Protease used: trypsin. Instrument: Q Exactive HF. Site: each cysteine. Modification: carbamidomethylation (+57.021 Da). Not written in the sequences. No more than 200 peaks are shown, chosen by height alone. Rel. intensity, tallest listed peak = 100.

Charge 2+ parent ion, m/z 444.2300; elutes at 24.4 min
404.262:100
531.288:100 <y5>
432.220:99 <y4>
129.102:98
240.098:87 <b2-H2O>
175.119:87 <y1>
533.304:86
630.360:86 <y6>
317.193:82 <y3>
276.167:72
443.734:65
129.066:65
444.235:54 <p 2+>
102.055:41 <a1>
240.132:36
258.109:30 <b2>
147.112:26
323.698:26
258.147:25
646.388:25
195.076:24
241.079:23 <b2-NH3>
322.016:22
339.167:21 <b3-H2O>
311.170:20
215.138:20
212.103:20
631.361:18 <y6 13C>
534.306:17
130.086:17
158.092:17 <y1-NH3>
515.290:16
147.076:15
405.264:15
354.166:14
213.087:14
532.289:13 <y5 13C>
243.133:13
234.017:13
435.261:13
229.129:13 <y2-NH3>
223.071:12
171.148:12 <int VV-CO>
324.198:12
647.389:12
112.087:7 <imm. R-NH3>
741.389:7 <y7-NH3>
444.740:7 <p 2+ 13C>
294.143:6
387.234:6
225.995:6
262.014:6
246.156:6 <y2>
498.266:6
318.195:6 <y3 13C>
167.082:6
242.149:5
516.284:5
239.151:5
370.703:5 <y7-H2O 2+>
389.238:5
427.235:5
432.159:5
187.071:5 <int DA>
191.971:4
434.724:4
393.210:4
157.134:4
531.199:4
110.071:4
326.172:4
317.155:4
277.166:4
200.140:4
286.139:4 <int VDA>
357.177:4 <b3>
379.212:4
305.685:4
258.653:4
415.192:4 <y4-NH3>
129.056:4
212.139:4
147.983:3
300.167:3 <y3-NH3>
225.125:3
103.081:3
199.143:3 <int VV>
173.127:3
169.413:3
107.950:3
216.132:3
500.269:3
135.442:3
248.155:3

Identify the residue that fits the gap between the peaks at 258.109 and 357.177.
Here the gap is 99.068, a match for valine (V) with its residue mass of 99.068.

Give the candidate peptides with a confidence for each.
EQVVDAAR
Match confidence: high, 90%

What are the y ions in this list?
y1, y2, y3, y4, y5 and y6.

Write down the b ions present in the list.
b2 and b3.

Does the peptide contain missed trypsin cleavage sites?
There are none.